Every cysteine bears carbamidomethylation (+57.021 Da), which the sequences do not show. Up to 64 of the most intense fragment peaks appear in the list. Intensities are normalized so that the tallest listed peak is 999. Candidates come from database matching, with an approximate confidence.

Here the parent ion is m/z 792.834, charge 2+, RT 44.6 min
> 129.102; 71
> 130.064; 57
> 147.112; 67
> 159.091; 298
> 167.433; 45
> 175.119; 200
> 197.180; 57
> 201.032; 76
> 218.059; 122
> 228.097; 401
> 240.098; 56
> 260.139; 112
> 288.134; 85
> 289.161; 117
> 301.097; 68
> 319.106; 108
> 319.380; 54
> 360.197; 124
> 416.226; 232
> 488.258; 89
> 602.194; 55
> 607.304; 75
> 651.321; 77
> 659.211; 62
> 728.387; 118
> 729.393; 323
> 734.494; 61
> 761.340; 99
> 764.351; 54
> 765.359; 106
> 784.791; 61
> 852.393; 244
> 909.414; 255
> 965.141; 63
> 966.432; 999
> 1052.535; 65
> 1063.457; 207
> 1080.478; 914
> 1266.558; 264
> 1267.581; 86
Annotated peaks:
m/z 159.09: immonium W
m/z 175.12: y1
m/z 218.06: b2
m/z 260.14: internal TW-CO
m/z 288.13: internal TW
m/z 289.16: y2
m/z 301.10: b3-H2O
m/z 319.11: b3
m/z 360.20: y3
m/z 488.26: y4
m/z 651.32: y5
m/z 765.36: y6
m/z 852.39: y7
m/z 909.41: y8
m/z 966.43: y9
m/z 1063.46: y10-NH3
m/z 1080.48: y10
m/z 1266.56: y11
What it could be: {"GCTWNGGSNYQANR": 0.99}
PTMs: only the fixed ones | Theoretical neutral mass: 1583.6535 Da | Bonds covered: 12 of 13 | Protein: Serine/threonine-protein kinase RIO1 (Riok1, Q922Q2) | Observed mass: 1583.653 Da

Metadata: The sample derives from Mus musculus. Sample details: strain: Pkd1 flox/flox; Pax8rtTA; TetOCre; material: primary kidney cell culture; extract: anti-Anks3 immunoprecipitate, 75 kDa gel band. The protein sample was treated with trypsin for digestion. Tandem mass spectra were obtained on Q Exactive Plus.